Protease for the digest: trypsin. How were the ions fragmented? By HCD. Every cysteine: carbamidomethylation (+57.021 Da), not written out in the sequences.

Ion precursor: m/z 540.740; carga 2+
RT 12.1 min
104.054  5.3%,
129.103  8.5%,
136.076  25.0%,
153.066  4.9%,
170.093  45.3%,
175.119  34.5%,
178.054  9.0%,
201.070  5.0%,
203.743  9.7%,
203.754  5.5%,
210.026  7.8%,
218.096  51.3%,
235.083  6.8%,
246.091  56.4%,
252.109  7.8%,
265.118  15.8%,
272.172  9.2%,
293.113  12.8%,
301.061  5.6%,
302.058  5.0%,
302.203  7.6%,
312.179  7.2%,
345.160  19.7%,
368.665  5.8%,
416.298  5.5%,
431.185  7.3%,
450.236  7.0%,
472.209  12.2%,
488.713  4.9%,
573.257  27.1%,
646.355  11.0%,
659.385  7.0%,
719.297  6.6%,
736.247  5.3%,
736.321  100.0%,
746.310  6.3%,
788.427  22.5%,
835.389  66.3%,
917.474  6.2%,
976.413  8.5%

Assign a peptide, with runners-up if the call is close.
NMVYTCHR
Assignment confidence: 0.99

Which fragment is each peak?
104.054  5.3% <imm. M>,
129.103  8.5% <none>,
136.076  25.0% <imm. Y>,
153.066  4.9% <none>,
170.093  45.3% <none>,
175.119  34.5% <y1>,
178.054  9.0% <none>,
201.070  5.0% <none>,
203.743  9.7% <none>,
203.754  5.5% <none>,
210.026  7.8% <none>,
218.096  51.3% <a2>,
235.083  6.8% <none>,
246.091  56.4% <b2>,
252.109  7.8% <none>,
265.118  15.8% <YT internal>,
272.172  9.2% <none>,
293.113  12.8% <none>,
301.061  5.6% <none>,
302.058  5.0% <none>,
302.203  7.6% <none>,
312.179  7.2% <y2>,
345.160  19.7% <b3>,
368.665  5.8% <y5 2+>,
416.298  5.5% <none>,
431.185  7.3% <none>,
450.236  7.0% <none>,
472.209  12.2% <y3>,
488.713  4.9% <none>,
573.257  27.1% <y4>,
646.355  11.0% <none>,
659.385  7.0% <none>,
719.297  6.6% <y5-NH3>,
736.247  5.3% <none>,
736.321  100.0% <y5>,
746.310  6.3% <none>,
788.427  22.5% <none>,
835.389  66.3% <y6>,
917.474  6.2% <none>,
976.413  8.5% <none>

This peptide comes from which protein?
Retinoic acid receptor gamma (RARG, P13631), residues 121 to 128 (other genes whose proteins hold it: 1).

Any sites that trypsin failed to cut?
No missed sites.

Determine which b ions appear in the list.
b2 and b3.